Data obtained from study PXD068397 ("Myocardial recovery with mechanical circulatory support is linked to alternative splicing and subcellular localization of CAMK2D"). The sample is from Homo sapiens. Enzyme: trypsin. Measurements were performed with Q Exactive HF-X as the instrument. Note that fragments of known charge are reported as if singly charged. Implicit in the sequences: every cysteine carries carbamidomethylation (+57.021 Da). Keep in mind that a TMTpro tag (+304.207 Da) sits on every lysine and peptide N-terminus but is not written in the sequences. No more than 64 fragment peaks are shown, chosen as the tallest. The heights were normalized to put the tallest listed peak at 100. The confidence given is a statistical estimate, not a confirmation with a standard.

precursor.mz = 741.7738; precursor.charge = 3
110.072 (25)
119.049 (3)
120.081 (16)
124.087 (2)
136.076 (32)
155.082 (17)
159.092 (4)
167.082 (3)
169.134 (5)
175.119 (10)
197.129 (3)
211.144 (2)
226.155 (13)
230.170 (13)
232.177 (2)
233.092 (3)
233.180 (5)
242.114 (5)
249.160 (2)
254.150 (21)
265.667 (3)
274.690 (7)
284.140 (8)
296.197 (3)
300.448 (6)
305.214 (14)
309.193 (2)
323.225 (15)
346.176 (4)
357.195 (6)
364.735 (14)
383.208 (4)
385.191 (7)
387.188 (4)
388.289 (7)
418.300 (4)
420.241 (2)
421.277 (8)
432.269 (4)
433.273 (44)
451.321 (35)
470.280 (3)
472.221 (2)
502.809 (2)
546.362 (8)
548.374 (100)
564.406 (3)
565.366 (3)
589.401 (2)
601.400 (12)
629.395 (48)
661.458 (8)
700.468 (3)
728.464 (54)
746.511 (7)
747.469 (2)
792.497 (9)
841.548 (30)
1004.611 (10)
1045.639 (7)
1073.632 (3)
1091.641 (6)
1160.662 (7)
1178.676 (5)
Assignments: 451.321: y1; 548.374: y2; 274.690: y2 2+; 661.458: y3; 792.497: y4; 1045.639: y7; 433.273: b1; 629.395: b3; 728.464: b4; 841.548: b5; 1004.611: b6; 1091.641: b7; 1178.676: b8; 1073.632: b7-H2O; 1160.662: b8-H2O; 601.400: a3; 700.468: a4; 155.082: int(PG); 169.134: int(PV-CO); 197.129: int(PV); 211.144: int(LP); 242.114: int(SPG); 254.150: int(PGV); 296.197: int(PVV); 385.191: int(PGVM); 136.076: imm(Y); 305.214: whole tag
Peptide call: QPVVIYSSPGVMLPK [99%]
PTMs: only the fixed ones
Formula: C91[13C]14H173N19[15N]4O26S
Mass error: +0.1 ppm
Bond coverage: 11 of 14
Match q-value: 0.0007
Protein: Carnitine O-acetyltransferase (CRAT, P43155)
Protein positions: 112-126
Species: Homo sapiens
Observed mass: 2222.300 Da
Order taken from the database: P2-V3, P9-V11